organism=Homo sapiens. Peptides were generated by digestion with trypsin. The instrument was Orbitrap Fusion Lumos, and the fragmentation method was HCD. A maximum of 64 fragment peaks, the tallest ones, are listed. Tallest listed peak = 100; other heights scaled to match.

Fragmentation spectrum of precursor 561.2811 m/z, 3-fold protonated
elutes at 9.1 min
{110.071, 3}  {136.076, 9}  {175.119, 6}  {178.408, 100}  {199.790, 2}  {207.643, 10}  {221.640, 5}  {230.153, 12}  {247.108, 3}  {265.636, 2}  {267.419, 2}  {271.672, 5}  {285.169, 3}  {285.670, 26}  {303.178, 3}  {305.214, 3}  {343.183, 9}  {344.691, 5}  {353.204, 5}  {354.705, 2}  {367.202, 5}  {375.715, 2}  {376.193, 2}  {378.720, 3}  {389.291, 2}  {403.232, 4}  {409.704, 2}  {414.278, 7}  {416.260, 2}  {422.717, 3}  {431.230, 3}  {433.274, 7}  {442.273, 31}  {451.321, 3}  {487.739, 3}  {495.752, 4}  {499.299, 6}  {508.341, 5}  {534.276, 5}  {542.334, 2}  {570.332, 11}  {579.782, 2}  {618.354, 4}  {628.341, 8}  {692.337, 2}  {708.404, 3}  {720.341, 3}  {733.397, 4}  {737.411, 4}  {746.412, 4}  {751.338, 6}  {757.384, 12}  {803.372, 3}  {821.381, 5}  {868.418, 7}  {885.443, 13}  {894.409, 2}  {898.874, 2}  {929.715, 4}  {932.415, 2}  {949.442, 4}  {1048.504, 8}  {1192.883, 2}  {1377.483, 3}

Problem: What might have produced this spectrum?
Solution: (+304.21)-HQYQEEM(+15.99)IQR
Assignment confidence: high, 99%
Alternatives: -

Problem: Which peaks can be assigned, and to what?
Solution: y1 = 175.12 | y2 = 303.18 | y3 = 416.26 | y5 = 692.34 | y6 = 821.38 | y7 = 949.44 | b1 = 442.27 | b1^2+ = 221.64 | b2 = 570.33 | b2^2+ = 285.67 | b3 = 733.40 | b3^2+ = 367.20 | b4^2+ = 431.23 | b5^2+ = 495.75 | y2-H2O = 285.17 | y4-CH4SO = 499.30 | y5-CH4SO = 628.34 | y6-CH4SO = 757.38 | y6-H2O = 803.37 | y7-CH4SO = 885.44 | y7-NH3 = 932.42 | y8-CH4SO = 1048.50 | b4-NH3^2+ = 422.72 | a1 = 414.28 | a2 = 542.33 | imm(H) = 110.07 | imm(Y) = 136.08 | tag ion = 305.21

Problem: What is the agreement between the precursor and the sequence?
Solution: Calculation gives m/z 561.2811, hence an error of 0.0 ppm.